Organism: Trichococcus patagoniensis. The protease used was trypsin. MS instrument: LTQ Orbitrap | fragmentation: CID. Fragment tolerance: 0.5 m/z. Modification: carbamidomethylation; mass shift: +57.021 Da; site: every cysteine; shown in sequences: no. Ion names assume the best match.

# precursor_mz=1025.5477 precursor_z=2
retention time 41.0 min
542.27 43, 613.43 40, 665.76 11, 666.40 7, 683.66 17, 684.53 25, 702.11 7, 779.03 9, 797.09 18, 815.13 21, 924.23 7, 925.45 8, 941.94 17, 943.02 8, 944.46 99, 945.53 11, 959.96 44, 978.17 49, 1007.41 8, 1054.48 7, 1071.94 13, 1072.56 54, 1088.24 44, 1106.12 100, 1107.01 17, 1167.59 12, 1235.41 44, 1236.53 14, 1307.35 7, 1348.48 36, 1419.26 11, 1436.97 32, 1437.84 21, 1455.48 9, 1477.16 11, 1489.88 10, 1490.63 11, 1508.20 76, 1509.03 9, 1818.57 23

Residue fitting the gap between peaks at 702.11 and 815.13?
Spacing 113.02 -> leucine or isoleucine (L/I), residue mass 113.08.

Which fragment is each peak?
944.46 -> y9; 1072.56 -> y10; 1235.41 -> y11; 542.27 -> y5; 613.43 -> y6; 1348.48 -> y12; 684.53 -> y7; 815.13 -> b8; 1236.53 -> y11 iso1; 945.53 -> y9 iso1; 1490.63 -> b14-H2O; 925.45 -> y17^2; 702.11 -> b7; 666.40 -> y7-H2O; 1054.48 -> y10-H2O

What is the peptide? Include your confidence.
TVDLSSVLYQPYAAPNVGR - highly likely

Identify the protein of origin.
Glutamate synthase (NADH) large subunit (C8U37_10539, A0A2T5IMV9), residues 1209 to 1227.

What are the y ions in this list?
y5, y6, y7, y9, y10, y11, y12 and y17.